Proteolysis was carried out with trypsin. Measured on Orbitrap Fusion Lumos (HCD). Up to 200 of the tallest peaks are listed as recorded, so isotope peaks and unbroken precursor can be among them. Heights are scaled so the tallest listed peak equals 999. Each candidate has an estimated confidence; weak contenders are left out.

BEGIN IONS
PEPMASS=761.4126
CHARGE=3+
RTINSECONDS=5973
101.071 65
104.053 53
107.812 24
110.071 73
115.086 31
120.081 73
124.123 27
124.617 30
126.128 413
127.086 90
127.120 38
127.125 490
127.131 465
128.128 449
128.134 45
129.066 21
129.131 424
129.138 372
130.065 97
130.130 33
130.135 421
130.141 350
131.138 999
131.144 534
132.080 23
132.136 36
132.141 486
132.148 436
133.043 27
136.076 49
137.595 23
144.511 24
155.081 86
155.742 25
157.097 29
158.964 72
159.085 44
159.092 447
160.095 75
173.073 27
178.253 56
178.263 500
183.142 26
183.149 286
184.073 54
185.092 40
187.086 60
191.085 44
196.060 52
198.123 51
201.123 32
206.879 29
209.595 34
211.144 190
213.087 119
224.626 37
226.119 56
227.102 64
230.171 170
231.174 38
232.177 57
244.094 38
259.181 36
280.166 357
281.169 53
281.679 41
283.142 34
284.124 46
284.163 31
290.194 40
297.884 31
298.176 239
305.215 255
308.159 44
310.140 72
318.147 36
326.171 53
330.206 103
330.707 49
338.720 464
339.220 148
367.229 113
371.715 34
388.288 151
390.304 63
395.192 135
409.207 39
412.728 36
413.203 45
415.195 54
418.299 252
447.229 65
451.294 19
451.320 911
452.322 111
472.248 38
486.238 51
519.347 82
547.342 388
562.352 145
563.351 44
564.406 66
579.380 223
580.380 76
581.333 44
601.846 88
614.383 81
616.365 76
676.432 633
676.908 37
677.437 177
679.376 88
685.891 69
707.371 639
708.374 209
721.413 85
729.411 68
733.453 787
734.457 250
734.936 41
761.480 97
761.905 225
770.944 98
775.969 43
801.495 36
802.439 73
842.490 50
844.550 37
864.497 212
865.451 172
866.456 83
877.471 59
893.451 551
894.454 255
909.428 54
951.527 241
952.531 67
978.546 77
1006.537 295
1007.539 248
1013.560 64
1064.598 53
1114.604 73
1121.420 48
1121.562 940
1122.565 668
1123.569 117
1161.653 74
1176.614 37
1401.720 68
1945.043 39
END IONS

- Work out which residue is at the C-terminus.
  K, that is, lysine.

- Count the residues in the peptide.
  14 residues.

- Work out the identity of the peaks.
  131.138: reporter ion, 1121.562: b(6), 451.320: y(1), 733.453: y(4), 1122.565: b(6) iso1, 707.371: b(3), 676.432: y(3), 893.451: b(4), 131.144: reporter ion, 127.125: reporter ion, 132.141: reporter ion, 127.131: reporter ion, 338.720: y(3) 2+, 128.128: reporter ion, 159.092: W immonium, 132.148: reporter ion, 129.131: reporter ion, 130.135: reporter ion, 126.128: reporter ion, 547.342: b(2), 129.138: reporter ion, 280.166: internal-PLS-H2O, 130.141: reporter ion, 1006.537: b(5), 183.149: internal-PL-CO, 305.215: whole tag, 894.454: b(4) iso1, 418.299: b(1), 734.457: y(4) iso1, 1007.539: b(5) iso1, 951.527: y(6), 298.176: internal-PLS, 579.380: y(2), 864.497: y(5), 708.374: b(3) iso1, 211.144: internal-PL, 677.437: y(3) iso1, 865.451: a(4), 339.220: y(3) 2+ iso1, 562.352: y(2)-NH3, 213.087: internal-DP, 1123.569: b(6) iso2, 367.229: y(4) 2+, 452.322: y(1) iso1, 330.206: y(3)-NH3 2+, 127.086: internal-GP-CO, 679.376: a(3), 155.081: internal-GP, 866.456: a(4) iso1, 519.347: a(2), 978.546: a(5), 580.380: y(2) iso1, 160.095: W immonium iso1, 1161.653: y(8), 952.531: y(6) iso1, 101.071: Q immonium, 390.304: a(1), 226.119: internal-PQ, 415.195: internal-WID, 281.169: internal-PLS-H2O iso1, 1064.598: y(7), 104.053: M immonium, 326.171: internal-IDP, 198.123: internal-PQ-CO, 486.238: internal-PLSMG, 330.707: y(3)-NH3 2+ iso1, 128.134: reporter ion, 413.203: internal-DPLS, 581.333: y(8) 2+, 563.351: y(2)-NH3 iso1, 281.679: y(2)-NH3 2+, 290.194: y(2) 2+, 185.092: internal-DP-CO, 127.120: reporter ion, 132.136: reporter ion, 283.142: internal-GPQ, 130.130: reporter ion, 201.123: internal-LS, 133.043: C(cam) immonium

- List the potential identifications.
  [+304.2071]-LEC[+57.0215]WIDPLSMGPQK[+304.2071] [99%]

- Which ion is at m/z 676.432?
  Assignment for m/z 676.432: y(3), i.e. the last 3 residues (PQK), charge 1+.

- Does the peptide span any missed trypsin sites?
  Count: 0.